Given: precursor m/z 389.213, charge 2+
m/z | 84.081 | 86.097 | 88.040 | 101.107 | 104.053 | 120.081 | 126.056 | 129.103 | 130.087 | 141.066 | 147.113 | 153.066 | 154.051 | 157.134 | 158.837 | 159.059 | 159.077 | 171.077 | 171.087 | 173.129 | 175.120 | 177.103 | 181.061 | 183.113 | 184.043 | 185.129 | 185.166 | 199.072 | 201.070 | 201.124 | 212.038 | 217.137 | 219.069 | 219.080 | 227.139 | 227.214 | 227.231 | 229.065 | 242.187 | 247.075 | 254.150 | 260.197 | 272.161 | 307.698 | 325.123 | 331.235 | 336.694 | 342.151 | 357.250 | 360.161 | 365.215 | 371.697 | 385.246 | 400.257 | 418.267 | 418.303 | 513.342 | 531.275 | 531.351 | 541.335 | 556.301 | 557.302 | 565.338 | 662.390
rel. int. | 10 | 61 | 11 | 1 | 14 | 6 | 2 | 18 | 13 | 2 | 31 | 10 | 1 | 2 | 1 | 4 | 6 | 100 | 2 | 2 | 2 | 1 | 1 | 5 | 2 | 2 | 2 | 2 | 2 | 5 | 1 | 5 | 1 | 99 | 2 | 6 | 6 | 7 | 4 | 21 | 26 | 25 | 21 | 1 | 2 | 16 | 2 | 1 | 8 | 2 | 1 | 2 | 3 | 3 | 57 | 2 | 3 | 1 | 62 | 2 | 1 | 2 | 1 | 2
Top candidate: DMISALK (prob. 0.99)
Modifications: none | Calculated monoisotopic mass: 776.4102 Da | Bonds covered: 6 of 6 | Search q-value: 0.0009 | Protein: Annexin (anxa2a, Q804G9) | Position in protein: 80-86 | Order not fixed by the main ion series: none
Peaks accounted for:
- y1, 147.113
- y2, 260.197
- y3, 331.235
- y4, 418.267
- y5, 531.351
- y6, 662.390
- b2, 247.075
- b3, 360.161
- y1-H2O, 129.103
- y1-NH3, 130.087
- y2-H2O, 242.187
- y4-H2O, 400.257
- y4-NH3²⁺, 201.124
- y5-H2O, 513.342
- b2-H2O, 229.065
- b3-H2O, 342.151
- a1, 88.040
- a2, 219.080
- internal SA-H2O, 141.066
- internal AL-CO, 157.134
- internal SA, 159.077
- internal AL, 185.129
- internal ISA-H2O, 254.150
- internal ISA, 272.161
- internal ISAL, 385.246
- K-NH3 immonium, 84.081
- L/I immonium, 86.097
- K immonium, 101.107
- M immonium, 104.053

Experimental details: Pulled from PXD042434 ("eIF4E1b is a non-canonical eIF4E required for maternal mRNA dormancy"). Taxon: Danio rerio. The digesting enzyme was trypsin. For these spectra the fragmentation method was HCD.